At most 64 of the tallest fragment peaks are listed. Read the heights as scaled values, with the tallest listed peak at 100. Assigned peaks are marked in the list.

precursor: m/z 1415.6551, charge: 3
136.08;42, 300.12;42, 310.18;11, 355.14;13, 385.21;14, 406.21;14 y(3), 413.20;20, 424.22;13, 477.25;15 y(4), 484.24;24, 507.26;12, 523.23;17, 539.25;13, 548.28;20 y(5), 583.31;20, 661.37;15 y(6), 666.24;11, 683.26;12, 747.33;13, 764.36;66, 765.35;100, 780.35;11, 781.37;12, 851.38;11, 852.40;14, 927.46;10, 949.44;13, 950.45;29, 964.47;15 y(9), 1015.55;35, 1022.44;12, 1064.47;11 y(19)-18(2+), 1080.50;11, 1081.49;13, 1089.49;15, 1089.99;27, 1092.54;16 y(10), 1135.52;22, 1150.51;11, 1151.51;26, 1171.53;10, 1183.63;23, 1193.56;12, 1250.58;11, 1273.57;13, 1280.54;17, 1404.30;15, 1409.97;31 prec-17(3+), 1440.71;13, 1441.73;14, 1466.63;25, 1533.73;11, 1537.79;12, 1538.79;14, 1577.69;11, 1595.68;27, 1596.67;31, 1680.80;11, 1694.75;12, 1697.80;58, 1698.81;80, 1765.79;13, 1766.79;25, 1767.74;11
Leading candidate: QINC(+57.02)VVEDDKVSLDDLQQSIEEDEDHVQSTDIAAMQK, toss-up, 60%
Precursor neutral mass: 4243.943 Da

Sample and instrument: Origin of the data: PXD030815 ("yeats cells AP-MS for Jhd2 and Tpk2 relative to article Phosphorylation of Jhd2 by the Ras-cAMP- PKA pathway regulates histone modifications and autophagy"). This one is from Saccharomyces cerevisiae. Protein cleavage by trypsin. Instrument: Q Exactive HF, HCD.